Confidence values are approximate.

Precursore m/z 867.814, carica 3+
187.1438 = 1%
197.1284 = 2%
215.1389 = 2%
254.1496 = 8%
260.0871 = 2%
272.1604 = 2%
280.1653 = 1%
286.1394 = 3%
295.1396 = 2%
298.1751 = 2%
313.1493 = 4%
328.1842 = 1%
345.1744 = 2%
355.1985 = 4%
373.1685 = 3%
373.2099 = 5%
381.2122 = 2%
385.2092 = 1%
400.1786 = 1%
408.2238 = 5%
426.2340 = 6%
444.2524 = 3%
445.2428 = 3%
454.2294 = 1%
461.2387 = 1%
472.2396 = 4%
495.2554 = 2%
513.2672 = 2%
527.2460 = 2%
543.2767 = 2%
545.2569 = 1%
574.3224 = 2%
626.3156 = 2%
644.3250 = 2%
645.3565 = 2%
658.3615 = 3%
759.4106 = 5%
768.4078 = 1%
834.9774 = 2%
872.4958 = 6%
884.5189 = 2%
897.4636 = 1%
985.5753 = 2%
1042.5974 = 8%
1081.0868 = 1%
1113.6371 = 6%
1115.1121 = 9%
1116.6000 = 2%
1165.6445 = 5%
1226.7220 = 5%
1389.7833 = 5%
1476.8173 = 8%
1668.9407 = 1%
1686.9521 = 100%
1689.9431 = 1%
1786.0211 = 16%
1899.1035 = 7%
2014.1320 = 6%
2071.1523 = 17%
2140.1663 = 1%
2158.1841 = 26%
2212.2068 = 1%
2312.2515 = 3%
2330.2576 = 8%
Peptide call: GTITASGDLVPLSYIAGLLTGRPNSK
Probability correct: 99%
Mods: none
Theoretical neutral mass: 2600.4174 Da
Peak identities:
187.1438,internal-TI-CO
197.1284,internal-VP
215.1389,internal-TI
254.1496,b3-H2O
260.0871,internal-SGD
272.1604,b3
280.1653,internal-PLS-H2O
286.1394,internal-GDL
298.1751,internal-PLS
328.1842,internal-DLV
355.1985,b4-H2O
373.1685,internal-SGDL
373.2099,b4
385.2092,internal-GDLV
426.2340,b5-H2O
445.2428,y4
461.2387,internal-PLSY
513.2672,b6-H2O
574.3224,internal-PLSYI
645.3565,internal-PLSYIA
658.3615,y6
759.4106,y7
834.9774,y16-H2O++
872.4958,y8
897.4636,b10-H2O
985.5753,y9
1042.5974,y10
1113.6371,y11
1115.1121,y22++
1165.6445,y23++
1226.7220,y12
1389.7833,y13
1476.8173,y14
1668.9407,y16-H2O
1686.9521,y16
1786.0211,y17
1899.1035,y18
2014.1320,y19
2071.1523,y20
2140.1663,b22-NH3
2158.1841,y21
2212.2068,y22-NH3
2312.2515,y23-H2O
2330.2576,y23

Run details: Taxonomy: Arabidopsis thaliana. Protease for the digest: trypsin. Instrument used: Q Exactive HF. Processing: isotope clusters collapsed and converted to charge 1; other peaks left as measured.